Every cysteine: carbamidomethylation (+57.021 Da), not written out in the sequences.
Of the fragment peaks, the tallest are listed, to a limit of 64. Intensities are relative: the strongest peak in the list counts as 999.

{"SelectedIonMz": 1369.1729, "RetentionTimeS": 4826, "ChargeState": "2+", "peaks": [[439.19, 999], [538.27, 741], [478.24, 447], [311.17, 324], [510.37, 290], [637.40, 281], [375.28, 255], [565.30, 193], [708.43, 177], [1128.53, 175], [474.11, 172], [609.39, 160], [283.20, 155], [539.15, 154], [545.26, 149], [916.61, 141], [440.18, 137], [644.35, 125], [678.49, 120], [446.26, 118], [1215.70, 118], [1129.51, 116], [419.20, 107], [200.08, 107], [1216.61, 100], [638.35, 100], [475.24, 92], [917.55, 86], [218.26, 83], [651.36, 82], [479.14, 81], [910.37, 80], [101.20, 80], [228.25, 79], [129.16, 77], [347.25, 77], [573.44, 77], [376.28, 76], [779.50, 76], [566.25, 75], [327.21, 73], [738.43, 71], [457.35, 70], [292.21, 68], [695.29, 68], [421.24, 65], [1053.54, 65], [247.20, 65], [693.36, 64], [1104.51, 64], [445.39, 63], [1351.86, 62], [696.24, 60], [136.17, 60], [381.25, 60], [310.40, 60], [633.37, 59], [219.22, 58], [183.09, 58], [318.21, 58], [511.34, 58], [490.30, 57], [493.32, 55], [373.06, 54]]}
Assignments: b3 439.19; b4 538.27; y4 478.24; b2 311.17; a4 510.37; b5 637.40; y5 565.30; b6 708.43; y10 1128.53; a5 609.39; a2 283.20; b4 M+1 539.15; y8 916.61; b3 M+1 440.18; y6 678.49; y11 1215.70; y10 M+1 1129.51; y11 M+1 1216.61; b5 M+1 638.35; y8 M+1 917.55; y2 218.26; y4 M+1 479.14; b8 910.37; y1-H2O 129.16; y7 779.50; y5 M+1 566.25; b3-H2O 421.24; Y immonium 136.17; y3 381.25
Suggested sequence: M[+15.9949]YQVVASDLDGTLLSPDHTLSPYAK
Confidence: very strong
Bonds covered: 15 of 24
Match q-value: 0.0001
Precursor neutral mass: 2736.331 Da
Order taken from the database: M1-Y2, S7-D8, L9-L14, P16-D17, A24-K25

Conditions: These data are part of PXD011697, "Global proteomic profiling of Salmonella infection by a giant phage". Source organism: Salmonella phage SPN3US. The protein sample was treated with trypsin for digestion. Instrument for these spectra: Orbitrap Fusion Lumos. Fragments were measured at unit resolution, so match them within 0.5 m/z.